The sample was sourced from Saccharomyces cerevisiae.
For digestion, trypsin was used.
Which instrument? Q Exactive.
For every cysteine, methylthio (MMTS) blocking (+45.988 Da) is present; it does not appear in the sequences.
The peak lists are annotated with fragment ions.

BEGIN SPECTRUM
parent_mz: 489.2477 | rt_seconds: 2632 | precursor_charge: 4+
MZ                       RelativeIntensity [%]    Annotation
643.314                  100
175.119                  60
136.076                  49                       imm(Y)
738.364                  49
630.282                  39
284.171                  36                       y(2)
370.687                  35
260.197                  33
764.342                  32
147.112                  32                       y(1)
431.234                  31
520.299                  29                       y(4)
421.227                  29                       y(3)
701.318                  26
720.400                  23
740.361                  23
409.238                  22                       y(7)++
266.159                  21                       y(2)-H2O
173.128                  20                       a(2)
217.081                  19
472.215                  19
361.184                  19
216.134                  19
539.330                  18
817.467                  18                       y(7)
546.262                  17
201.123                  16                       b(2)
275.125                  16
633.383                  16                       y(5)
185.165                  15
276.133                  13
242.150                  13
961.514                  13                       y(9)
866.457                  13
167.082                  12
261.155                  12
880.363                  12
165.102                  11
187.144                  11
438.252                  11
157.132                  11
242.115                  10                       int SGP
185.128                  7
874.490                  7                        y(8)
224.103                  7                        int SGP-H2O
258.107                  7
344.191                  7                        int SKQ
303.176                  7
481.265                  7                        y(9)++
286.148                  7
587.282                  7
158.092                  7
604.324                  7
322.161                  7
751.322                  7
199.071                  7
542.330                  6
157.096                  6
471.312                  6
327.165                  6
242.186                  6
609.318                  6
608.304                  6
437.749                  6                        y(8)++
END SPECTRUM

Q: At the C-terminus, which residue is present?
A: Lysine, written K.

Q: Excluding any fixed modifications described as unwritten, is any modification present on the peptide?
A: No.

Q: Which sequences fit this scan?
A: ISKQEYDESGPSIVHHK
Est. probability: 99%

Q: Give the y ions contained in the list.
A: y1, y2, y3, y4, y5, y7, y8 and y9.

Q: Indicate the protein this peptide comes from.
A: Actin (ACT1, P60010), residues 357 to 373.

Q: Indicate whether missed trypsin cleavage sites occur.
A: 1 altogether: after K3.

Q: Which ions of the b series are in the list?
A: b2.